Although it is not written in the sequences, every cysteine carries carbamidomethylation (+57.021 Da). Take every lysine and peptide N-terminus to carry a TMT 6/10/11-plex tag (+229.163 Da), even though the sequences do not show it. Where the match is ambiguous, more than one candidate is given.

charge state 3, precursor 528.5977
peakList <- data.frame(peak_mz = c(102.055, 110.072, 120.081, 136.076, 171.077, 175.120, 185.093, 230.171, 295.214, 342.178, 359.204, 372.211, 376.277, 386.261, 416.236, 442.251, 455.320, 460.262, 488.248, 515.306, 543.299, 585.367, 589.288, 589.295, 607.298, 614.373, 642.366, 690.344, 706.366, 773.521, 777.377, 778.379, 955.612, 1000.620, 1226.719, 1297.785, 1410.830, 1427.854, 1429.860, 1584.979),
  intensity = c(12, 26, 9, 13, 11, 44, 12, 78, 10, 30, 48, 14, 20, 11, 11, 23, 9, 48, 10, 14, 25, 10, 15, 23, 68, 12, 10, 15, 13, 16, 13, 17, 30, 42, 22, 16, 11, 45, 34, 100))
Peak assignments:
175.120	y1 +R
359.204	y3 +PS
488.248	y4 +E
589.295	y5 +T
690.344	y6 +T
777.377	y7 +S
460.262	b2 +ET
607.298	b3 +M[+15.9949]
706.366	b4 +V
342.178	y3-NH3
442.251	b2-H2O
543.299	b3-CH4SO
589.288	b3-H2O
642.366	b4-CH4SO
102.055	immonium E
230.171	tag ion
Assignment: ETM[+15.9949]VTSTTEPSR - almost certain
Molecular formula: C61[13C]4H111N16[15N]O26S
Monoisotopic mass: 1582.7711 Da
Mass error: +0.1 ppm
Share of listed intensity explained: 48%
Backbone bonds with an ion: 9 of 11
Precursor neutral mass: 1582.771 Da
Residues whose order the peaks leave open: E1-T2, P10-S11

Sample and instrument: Sample from Homo sapiens. Conditions of this sample: strain: iPSC line with NKX2-1 GFP and SFTPC tdTomato reporters; material: iPSC-derived alveolar epithelial type 2 cells; genotype: doxycycline-inducible KRAS G12D in AAVS1; extract: whole proteome; tmt mix: doxycycline vs vehicle. The protease used was trypsin. Spectra were acquired on Q Exactive HF-X. Multiply charged fragments may be listed at their singly charged m/z, since the data were charge-deconvoluted.